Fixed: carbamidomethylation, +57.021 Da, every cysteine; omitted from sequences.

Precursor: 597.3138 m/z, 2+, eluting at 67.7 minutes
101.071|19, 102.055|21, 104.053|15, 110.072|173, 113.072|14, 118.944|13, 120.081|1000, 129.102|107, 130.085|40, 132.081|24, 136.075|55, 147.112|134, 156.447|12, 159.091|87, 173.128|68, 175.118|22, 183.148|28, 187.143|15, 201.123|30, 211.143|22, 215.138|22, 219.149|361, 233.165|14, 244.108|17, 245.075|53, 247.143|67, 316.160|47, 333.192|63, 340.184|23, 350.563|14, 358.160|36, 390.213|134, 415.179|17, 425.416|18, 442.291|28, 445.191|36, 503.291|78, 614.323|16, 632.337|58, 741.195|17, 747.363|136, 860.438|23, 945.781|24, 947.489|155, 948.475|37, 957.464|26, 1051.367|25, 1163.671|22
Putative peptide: VFSIDELGWK 0.99
Elemental formula: C57H84N12O16
Bond coverage: 8 of 9
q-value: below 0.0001
Measured neutral mass: 1192.613 Da
Order taken from the database: V1-F2
What each peak is: 147.112 y1, 333.192 y2, 390.213 y3, 503.291 y4, 632.337 y5, 747.363 y6, 860.438 y7, 947.489 y8, 247.143 b2, 129.102 y1-H2O, 130.085 y1-NH3, 614.323 y5-H2O, 316.160 b3-H2O, 219.149 a2, 173.128 SI-CO internal, 201.123 SI internal, 244.108 GW internal, 245.075 DE internal, 358.160 IDE internal, 415.179 DELG internal, 445.191 SIDE internal, 102.055 E immonium, 120.081 F immonium, 159.091 W immonium

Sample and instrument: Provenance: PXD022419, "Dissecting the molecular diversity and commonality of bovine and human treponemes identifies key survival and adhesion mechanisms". Experimental condition: material: cell pellet. Enzyme used for proteolysis: trypsin. Instrument = Q Exactive.